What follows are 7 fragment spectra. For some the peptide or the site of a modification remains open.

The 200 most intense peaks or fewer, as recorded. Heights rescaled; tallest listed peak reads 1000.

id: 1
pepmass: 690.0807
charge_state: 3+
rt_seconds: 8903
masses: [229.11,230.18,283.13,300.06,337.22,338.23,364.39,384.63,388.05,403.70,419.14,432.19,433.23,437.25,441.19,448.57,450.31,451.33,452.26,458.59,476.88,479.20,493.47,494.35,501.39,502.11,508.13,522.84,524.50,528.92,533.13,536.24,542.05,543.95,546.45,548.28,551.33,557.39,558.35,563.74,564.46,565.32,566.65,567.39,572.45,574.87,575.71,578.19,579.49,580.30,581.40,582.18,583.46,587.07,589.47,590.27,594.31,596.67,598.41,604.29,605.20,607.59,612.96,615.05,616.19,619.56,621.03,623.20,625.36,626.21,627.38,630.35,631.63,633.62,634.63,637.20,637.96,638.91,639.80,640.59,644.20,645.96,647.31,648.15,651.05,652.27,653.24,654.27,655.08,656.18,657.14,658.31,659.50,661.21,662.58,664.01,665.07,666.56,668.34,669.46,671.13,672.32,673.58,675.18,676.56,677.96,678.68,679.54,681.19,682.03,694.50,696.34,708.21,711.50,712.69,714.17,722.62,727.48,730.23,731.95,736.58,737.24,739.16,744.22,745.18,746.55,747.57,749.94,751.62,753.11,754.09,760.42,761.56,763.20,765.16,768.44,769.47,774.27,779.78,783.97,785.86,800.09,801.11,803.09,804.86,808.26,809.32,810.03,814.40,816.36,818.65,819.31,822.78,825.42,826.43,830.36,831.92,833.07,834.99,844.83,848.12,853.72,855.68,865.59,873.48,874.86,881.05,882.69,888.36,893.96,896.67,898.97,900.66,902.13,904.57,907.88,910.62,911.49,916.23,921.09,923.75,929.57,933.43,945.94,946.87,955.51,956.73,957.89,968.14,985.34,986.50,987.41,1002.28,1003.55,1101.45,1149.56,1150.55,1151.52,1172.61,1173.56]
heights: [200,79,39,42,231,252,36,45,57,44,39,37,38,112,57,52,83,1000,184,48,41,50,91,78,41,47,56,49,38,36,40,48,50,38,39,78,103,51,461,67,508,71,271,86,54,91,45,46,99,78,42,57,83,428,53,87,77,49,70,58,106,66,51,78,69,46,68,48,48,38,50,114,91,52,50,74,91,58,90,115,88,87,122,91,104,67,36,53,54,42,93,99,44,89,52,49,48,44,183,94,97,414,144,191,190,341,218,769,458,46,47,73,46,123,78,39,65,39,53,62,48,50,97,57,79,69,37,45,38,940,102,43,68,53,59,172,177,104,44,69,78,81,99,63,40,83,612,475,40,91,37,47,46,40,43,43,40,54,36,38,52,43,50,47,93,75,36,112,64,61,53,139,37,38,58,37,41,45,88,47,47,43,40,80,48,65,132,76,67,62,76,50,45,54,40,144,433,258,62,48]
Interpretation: [+304.2071]-LDNLLLDAQGFLK[+304.2071]
Match probability: 90%
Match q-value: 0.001
Marked peaks: 451.33 y1, 564.46 y2, 647.31 b3, 760.42 b4, 873.48 b5, 551.33 b7(2+), 1172.61 b8, 587.07 b8(2+), 651.05 b9(2+), 679.54 b10(2+), 753.11 b11(2+), 809.32 b12(2+), 630.35 b3-NH3, 711.50 y3 or y10(2+), 768.44 y4 or y11(2+), 452.26 y1+i, 565.32 y2+i, 1173.56 b8+i

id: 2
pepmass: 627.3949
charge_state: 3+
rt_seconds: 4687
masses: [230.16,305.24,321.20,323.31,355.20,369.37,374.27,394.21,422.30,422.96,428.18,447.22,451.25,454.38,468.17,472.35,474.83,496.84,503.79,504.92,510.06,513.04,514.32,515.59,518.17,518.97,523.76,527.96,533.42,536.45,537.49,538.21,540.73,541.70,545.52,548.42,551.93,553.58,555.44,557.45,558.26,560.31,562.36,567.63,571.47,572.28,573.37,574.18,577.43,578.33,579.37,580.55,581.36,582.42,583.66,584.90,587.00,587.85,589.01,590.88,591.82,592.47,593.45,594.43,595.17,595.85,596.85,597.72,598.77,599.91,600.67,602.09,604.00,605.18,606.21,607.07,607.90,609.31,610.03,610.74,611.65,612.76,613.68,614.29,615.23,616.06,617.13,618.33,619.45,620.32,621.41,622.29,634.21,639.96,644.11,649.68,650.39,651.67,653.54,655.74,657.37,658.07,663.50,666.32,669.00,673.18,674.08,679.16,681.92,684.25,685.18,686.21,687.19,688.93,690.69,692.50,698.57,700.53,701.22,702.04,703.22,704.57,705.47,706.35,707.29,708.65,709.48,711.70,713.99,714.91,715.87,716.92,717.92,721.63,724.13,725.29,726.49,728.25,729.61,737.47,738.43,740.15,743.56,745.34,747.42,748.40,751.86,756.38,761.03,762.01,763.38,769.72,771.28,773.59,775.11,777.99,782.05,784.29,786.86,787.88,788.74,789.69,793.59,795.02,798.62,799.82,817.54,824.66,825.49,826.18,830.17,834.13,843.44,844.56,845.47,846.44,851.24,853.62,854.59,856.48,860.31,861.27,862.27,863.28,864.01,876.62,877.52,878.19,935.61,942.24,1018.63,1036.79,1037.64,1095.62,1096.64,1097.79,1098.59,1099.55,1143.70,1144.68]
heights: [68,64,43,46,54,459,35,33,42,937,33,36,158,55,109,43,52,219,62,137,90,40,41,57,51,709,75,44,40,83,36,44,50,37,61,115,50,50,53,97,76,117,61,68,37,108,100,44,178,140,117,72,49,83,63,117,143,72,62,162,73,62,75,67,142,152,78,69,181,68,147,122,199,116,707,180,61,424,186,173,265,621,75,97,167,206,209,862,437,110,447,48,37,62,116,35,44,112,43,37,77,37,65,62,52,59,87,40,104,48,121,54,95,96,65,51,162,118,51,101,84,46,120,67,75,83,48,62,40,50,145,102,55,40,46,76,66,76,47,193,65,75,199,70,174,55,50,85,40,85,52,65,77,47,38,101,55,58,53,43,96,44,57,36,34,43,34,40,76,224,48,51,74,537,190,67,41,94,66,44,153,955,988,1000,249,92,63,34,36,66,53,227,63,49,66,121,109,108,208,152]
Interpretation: [+304.2071]-K[+304.2071]PTTPPAQK[+304.2071]
Match probability: 99%
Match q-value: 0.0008
Marked peaks: 451.25 y1, 650.39 y3, 747.42 y4, 844.56 y5, 422.96 y5(2+), 1143.70 y8, 572.28 y8(2+), 737.47 b1, 369.37 b1(2+), 935.61 b3, 1036.79 b4, 518.97 b4(2+), 616.06 b6(2+), 651.67 b7(2+), 621.41 precursor-H2O(3+), 738.43 b1+i, 748.40 y4+i, 845.47 y5+i, 1037.64 b4+i, 1144.68 y8+i

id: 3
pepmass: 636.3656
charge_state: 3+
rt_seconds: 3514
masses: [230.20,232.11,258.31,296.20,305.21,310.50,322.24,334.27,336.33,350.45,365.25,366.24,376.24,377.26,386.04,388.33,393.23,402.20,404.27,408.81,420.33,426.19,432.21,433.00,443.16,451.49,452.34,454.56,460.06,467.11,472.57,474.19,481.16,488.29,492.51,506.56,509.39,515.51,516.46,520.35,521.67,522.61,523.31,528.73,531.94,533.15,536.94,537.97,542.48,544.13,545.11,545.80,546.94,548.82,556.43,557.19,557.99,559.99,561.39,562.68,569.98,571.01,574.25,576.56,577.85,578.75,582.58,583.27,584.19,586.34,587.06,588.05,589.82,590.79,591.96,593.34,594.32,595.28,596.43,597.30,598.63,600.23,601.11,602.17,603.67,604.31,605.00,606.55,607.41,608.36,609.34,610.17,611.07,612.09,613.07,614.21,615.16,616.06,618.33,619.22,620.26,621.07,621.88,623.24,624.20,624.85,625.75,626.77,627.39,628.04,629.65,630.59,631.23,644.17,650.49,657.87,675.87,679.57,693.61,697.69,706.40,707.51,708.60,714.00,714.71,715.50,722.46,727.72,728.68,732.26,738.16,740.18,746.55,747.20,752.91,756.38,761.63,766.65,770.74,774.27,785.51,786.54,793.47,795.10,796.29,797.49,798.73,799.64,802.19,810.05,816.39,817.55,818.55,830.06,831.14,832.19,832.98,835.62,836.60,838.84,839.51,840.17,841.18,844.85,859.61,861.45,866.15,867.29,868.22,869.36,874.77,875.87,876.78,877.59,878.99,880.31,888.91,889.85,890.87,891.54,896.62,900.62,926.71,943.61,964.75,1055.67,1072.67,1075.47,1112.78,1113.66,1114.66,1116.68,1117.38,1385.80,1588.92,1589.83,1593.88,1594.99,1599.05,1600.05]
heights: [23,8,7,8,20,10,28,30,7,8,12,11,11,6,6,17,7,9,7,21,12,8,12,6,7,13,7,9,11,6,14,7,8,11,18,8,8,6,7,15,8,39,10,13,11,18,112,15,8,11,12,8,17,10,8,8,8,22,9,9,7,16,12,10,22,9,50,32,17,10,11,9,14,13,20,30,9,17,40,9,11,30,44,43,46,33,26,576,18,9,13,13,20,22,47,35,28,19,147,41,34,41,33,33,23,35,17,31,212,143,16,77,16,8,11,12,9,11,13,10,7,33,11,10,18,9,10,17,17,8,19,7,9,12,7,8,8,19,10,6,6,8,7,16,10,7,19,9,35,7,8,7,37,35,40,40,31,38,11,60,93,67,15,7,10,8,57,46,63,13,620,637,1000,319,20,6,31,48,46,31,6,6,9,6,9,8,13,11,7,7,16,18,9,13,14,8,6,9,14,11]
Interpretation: [+304.2071]-ASRPVQEQGGAK[+304.2071]A
Match probability: 90%
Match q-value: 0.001
Marked peaks: 593.34 y3, 707.51 y5, 835.62 y6, 596.43 y9(2+), 536.94 b7(2+), 606.55 b12(3+), 630.59 precursor-H2O(3+), 594.32 y3+i, 708.60 y5+i, 836.60 y6+i

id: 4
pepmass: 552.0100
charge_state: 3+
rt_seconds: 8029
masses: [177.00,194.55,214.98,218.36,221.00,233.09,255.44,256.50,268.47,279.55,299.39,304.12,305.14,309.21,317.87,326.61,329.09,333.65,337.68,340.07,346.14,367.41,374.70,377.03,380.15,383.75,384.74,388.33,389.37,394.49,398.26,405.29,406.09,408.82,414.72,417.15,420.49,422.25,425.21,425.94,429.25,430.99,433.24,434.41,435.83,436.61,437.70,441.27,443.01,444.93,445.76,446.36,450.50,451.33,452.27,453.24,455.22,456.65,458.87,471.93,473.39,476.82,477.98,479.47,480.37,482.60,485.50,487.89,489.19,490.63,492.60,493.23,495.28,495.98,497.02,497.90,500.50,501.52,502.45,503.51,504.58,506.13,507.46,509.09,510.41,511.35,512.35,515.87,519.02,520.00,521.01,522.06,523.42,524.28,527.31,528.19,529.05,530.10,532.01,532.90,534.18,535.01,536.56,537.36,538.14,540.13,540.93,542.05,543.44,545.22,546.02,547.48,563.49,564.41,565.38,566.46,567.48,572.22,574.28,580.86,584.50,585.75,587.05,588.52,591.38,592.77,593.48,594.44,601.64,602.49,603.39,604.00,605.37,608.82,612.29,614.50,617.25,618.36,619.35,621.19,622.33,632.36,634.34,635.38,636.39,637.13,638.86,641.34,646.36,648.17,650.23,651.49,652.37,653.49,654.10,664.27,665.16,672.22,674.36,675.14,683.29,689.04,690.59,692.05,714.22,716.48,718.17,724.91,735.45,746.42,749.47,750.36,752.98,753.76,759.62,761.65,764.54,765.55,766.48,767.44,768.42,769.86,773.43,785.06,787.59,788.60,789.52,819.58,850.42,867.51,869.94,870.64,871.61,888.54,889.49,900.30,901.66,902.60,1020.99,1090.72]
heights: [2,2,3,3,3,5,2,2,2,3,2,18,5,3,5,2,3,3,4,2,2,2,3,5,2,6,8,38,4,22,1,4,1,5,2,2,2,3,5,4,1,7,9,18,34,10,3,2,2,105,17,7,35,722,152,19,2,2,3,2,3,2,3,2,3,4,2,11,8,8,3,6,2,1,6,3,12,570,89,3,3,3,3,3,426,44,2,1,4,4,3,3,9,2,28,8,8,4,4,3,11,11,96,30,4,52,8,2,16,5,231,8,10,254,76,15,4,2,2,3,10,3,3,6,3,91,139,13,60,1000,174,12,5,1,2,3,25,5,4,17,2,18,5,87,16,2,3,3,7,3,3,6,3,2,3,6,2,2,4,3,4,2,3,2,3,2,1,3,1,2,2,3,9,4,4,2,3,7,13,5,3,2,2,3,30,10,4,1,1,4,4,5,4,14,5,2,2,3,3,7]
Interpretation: [+304.2071]-AIQGLTMALK[+304.2071]
Match probability: 99%
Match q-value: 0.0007
Marked peaks: 451.33 y1, 564.41 y2, 635.38 y3, 617.25 b3, 787.59 b5, 394.49 b5(2+), 444.93 b6(2+), 510.41 b7(2+), 602.49 b9(2+), 435.83 b6-H2O(2+), 501.52 b7-H2O(2+), 593.48 b9-H2O(2+), 452.27 y1+i, 565.38 y2+i, 618.36 b3+i, 636.39 y3+i, 788.60 b5+i

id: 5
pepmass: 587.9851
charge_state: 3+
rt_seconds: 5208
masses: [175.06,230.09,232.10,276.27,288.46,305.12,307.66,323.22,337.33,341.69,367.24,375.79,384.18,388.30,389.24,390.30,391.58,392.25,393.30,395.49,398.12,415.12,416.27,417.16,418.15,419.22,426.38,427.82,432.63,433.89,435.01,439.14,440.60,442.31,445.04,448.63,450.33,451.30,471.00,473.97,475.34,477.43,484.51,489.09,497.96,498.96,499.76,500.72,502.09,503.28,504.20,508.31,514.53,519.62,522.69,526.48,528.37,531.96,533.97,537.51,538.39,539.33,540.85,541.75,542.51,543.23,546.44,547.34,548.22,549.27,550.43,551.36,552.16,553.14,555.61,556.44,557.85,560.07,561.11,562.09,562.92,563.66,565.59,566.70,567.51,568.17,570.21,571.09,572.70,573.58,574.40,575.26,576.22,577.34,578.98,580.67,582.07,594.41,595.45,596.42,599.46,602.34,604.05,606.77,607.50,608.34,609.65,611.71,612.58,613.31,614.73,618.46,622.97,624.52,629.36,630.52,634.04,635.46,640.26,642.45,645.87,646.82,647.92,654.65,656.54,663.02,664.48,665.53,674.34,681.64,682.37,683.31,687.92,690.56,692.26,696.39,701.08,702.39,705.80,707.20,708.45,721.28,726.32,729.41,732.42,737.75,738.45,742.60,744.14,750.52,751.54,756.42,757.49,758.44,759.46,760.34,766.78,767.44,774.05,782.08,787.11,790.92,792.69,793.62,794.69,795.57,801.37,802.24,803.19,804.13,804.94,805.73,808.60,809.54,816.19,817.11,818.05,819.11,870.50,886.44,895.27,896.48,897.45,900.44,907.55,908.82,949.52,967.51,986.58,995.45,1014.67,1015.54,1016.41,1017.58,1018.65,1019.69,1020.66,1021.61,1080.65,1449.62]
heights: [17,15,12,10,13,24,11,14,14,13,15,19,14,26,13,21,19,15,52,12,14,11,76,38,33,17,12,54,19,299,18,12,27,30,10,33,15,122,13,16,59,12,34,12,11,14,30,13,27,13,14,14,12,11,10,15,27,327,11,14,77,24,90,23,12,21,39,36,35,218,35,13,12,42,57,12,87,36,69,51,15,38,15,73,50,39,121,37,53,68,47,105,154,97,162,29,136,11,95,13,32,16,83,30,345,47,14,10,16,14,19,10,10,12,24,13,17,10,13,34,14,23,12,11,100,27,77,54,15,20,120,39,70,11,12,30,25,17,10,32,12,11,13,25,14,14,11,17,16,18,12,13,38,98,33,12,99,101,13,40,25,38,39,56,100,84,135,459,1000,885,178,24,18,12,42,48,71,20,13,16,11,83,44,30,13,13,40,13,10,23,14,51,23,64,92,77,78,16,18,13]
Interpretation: [+304.2071]-M[+15.9949]SVEEVC[+57.0215]RK[+304.2071]
Match probability: 50%
Alternatives: [+304.2071]-EDFAEVC[+57.0215]K[+304.2071]R, probability 5%
Marked peaks for the leading candidate: 451.30 y1, 607.50 y2, 433.89 y4(2+), 896.48 b5, 656.54 b8(2+), 767.44 y3 or b4, 582.07 precursor-H2O(3+), 608.34 y2+i, 897.45 b5+i

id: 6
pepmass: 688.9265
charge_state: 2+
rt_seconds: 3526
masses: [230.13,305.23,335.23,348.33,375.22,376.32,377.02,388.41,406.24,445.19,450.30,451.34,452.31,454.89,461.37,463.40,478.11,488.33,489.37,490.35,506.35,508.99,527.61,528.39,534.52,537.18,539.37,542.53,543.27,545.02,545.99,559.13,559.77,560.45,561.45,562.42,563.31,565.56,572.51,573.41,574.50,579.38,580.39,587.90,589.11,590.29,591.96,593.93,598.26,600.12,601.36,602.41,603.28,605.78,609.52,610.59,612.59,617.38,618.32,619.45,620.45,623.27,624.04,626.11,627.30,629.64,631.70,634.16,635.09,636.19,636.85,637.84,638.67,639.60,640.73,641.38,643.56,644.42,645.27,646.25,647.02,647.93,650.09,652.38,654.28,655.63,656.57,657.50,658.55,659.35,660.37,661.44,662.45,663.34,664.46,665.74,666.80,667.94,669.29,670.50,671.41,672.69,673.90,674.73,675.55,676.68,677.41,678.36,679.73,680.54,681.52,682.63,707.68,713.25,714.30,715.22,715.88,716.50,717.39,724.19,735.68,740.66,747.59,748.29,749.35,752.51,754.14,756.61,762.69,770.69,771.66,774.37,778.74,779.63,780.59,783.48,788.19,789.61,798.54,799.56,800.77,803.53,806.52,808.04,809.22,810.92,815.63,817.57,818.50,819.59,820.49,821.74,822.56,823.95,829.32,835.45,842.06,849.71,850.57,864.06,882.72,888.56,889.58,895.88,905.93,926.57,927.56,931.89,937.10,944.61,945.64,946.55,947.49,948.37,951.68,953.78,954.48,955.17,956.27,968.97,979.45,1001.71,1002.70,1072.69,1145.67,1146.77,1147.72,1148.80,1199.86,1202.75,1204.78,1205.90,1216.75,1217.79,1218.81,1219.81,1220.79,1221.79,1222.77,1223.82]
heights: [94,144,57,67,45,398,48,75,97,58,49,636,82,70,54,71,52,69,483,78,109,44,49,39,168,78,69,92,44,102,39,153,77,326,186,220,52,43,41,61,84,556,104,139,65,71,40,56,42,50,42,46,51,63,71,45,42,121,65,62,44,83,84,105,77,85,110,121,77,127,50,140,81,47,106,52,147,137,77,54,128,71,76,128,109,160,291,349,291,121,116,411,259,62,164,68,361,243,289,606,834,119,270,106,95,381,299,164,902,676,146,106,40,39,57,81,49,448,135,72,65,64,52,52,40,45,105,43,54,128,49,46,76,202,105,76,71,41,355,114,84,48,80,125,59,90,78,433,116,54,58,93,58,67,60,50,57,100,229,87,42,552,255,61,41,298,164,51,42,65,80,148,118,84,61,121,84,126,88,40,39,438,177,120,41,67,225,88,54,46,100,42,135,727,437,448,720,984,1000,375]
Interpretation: [+304.2071]-AIATHQK[+304.2071]
Match probability: 99%
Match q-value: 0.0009
Marked peaks: 451.34 y1, 579.38 y2, 716.50 y3, 817.57 y4, 888.56 y5, 1001.71 y6, 376.32 b1, 489.37 b2, 560.45 b3, 661.44 b4, 798.54 b5, 926.57 b6, 562.42 y2-NH3, 348.33 a1, 461.37 a2, 679.73 precursor-H2O(2+), 452.31 y1+i, 490.35 b2+i, 563.31 y2-NH3+i, 580.39 y2+i, 717.39 y3+i, 818.50 y4+i, 889.58 y5+i, 927.56 b6+i, 1002.70 y6+i

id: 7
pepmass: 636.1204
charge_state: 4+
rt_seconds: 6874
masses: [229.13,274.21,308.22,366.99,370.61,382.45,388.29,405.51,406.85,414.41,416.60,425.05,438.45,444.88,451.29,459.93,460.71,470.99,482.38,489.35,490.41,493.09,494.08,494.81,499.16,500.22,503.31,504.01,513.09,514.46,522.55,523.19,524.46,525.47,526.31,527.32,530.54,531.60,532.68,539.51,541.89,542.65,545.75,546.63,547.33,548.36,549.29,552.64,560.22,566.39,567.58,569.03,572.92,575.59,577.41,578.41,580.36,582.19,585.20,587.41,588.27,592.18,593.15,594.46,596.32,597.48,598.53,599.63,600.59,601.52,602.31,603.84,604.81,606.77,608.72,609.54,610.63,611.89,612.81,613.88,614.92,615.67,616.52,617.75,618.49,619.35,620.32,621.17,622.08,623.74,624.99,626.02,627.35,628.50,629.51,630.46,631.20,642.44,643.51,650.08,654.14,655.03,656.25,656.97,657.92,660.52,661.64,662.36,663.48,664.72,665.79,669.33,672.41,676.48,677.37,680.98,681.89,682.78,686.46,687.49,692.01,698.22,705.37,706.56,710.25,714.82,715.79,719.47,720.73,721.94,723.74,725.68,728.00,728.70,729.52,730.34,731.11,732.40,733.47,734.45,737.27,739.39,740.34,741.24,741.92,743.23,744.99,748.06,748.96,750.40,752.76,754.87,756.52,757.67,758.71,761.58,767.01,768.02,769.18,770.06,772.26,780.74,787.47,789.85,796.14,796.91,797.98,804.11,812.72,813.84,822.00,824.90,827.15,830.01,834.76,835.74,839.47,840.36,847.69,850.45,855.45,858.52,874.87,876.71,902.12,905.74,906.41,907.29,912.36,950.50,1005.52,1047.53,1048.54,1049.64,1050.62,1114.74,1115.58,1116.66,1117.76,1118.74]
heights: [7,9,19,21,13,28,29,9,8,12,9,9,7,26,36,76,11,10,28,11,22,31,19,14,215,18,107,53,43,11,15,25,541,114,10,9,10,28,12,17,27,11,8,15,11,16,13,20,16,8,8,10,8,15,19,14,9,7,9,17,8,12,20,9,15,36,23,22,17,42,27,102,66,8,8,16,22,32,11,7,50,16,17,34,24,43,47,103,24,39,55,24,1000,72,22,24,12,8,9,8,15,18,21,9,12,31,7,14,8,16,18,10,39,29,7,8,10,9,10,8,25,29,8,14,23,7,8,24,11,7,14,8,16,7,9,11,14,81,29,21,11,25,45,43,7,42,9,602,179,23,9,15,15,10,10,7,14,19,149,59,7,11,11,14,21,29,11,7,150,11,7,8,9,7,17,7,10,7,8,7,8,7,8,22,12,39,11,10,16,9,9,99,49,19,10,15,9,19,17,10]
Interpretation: [+304.2071]-GSVAIWSGK[+304.2071]PPIC[+57.0215]EK[+304.2071]
Match probability: 99%
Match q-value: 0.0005
Marked peaks: 451.29 y1, 1047.53 y6, 524.46 y6(2+), 769.18 y8(2+), 812.72 y9(2+), 619.35 b4, 732.40 b5, 503.31 b7(2+), 748.06 b9(2+), 733.47 b5+i, 1048.54 y6+i

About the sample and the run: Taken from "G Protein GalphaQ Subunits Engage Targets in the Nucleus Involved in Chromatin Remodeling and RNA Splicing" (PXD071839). The specimen is from Homo sapiens. Biotin labeling (500 µM, 1 h), streptavidin pulldown, on-bead trypsin digestion, TMT10plex labeling, high-pH reversed-phase fractionation into 8 fractions; nano-LC C18 on Orbitrap Fusion with multinotch SPS-MS3; Proteome Discoverer 2.4. Sample details: strain: HEK293A; material: cells; extract: streptavidin pulldown of biotinylated proteins; multiplexed conditions: Galphaq(Q209L)-TurboID, Galphaq(wild type)-TurboID, TurboID-CaaX control. Digestion enzyme: trypsin. Fragmentation was carried out by CID, with Orbitrap Fusion as the instrument. Expect fragment mass errors of up to 0.5 m/z.